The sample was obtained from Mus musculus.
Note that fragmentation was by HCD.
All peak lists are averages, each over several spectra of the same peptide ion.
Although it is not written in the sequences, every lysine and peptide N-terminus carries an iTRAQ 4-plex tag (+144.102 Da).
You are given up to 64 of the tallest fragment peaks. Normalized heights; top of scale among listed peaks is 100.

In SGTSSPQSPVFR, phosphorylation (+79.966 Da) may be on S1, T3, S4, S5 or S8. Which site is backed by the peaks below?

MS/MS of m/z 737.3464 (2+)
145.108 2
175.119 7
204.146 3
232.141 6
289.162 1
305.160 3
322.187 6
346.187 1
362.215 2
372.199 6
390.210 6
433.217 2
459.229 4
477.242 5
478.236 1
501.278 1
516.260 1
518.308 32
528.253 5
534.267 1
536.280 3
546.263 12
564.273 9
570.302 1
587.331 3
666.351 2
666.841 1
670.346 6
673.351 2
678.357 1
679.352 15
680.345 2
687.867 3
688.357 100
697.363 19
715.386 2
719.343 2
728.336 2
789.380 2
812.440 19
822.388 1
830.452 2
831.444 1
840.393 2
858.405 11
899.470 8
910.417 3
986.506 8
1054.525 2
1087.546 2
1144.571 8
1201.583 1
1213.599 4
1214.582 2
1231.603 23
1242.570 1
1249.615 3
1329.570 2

The modification resides on S8; written in full, SGTSSPQS(ph)PVFR. Compatible with b5 at 564.273, b7 at 789.380 and y7 at 910.417: S8. Not compatible: S5. b4 at 477.242, b5 at 564.273 and y7 at 910.417 will fit S8 but will not fit S4. Fits S8, not T3: b3 at 390.210, b4 at 477.242 and b5 at 564.273.

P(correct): 0.99
Annotation: 145.108: cleaved tag, 175.119: y1, 204.146: a1, 232.141: b1, 289.162: b2, 305.160: y2-NH3, 322.187: y2, 362.215: a3, 372.199: b3-H2O, 390.210: b3, 459.229: b4-H2O, 477.242: b4, 501.278: y4-NH3, 518.308: y4, 536.280: a5, 546.263: b5-H2O, 564.273: b5, 587.331: y5-H3PO4, 688.357: p-H3PO4++, 715.386: y6-H3PO4, 728.336: p-H2O++, 789.380: b7, 812.440: y7-H3PO4, 858.405: b8-H3PO4, 899.470: y8-H3PO4, 910.417: y7, 986.506: y9-H3PO4, 1054.525: b10-H3PO4, 1087.546: y10-H3PO4, 1144.571: y11-H3PO4